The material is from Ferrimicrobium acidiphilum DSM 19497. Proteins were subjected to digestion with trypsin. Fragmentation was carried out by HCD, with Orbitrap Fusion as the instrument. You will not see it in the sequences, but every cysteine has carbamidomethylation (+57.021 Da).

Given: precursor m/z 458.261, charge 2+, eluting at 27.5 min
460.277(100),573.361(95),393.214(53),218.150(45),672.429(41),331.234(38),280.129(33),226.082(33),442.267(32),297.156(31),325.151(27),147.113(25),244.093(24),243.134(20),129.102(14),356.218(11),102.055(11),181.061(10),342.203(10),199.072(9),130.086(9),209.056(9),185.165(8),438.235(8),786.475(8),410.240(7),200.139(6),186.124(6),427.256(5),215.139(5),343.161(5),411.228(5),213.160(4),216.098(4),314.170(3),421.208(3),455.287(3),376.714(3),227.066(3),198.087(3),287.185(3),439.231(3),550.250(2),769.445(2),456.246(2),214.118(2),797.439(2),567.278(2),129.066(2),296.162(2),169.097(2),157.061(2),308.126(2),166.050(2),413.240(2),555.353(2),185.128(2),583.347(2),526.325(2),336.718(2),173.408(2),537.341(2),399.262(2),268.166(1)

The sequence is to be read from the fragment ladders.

The precursor ion at m/z 458.261 carries charge 2+, so its neutral mass is 914.507 Da.

y series (read from the C-terminus; start 19.018, water plus a proton):
y1 147.113: +128.095 = K
y2 218.150: +71.037 = A
y3 331.234: +113.084 = L/I
y4 460.277: +129.043 = E
y5 573.361: +113.084 = L/I
y6 672.429: +99.068 = V
y7 786.475: +114.046 = N
From the last y ion to the intact peptide (MH+): 129.04 = E

b series from the N-terminal end, starting value H+ (1.007):
b2 244.093: +243.086 = maybe D + Q, or E + N, or G + W; order not shown
b3 343.161: +99.068 = V
b4 456.246: +113.085 = L/I

Match = ENVIELAK, mass (calc.) = 914.507 Da. The masses do not tell L from I, so that choice is not read from the ladders.

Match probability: 99%
Fragment annotation:
- 102.055: a1
- 129.102: y1-H2O
- 130.086: y1-NH3
- 147.113: y1
- 185.128: internal LA
- 185.165: internal VI-CO
- 186.124: internal NV-CO
- 200.139: y2-H2O
- 213.160: internal VI
- 214.118: internal NV
- 215.139: internal IE-CO
- 216.098: a2
- 218.150: y2
- 226.082: b2-H2O
- 227.066: b2-NH3
- 243.134: internal IE
- 244.093: b2
- 287.185: y5 2+
- 296.162: internal ELA-H2O
- 314.170: internal ELA
- 325.151: b3-H2O
- 331.234: y3
- 336.718: y6 2+
- 342.203: internal VIE
- 343.161: b3
- 356.218: internal IEL
- 427.256: internal IELA
- 438.235: b4-H2O
- 442.267: y4-H2O
- 455.287: internal VIEL
- 456.246: b4
- 460.277: y4
- 555.353: y5-H2O
- 567.278: b5-H2O
- 573.361: y5
- 672.429: y6
- 769.445: y7-NH3
- 786.475: y7